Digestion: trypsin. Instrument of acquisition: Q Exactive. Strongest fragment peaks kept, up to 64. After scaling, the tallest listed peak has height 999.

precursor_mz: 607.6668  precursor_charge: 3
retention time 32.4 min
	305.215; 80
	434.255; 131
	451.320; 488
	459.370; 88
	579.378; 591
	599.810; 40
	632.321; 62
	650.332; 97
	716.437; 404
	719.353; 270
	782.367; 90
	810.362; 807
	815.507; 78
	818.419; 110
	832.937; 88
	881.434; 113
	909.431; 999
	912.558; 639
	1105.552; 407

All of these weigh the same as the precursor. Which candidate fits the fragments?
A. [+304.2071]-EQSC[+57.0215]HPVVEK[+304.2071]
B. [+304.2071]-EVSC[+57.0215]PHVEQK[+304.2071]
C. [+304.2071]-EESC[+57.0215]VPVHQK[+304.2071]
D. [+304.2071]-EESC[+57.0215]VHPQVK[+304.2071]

Chosen: C ([+304.2071]-EESC[+57.0215]VPVHQK[+304.2071]).

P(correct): 0.99
Assignments: 305.22 is tag ion, 434.26 is b1, 451.32 is y1, 579.38 is y2, 632.32 is b3-H2O, 650.33 is b3, 716.44 is y3, 782.37 is a4, 810.36 is b4, 815.51 is y4, 881.43 is a5, 909.43 is b5, 912.56 is y5, 1105.55 is b7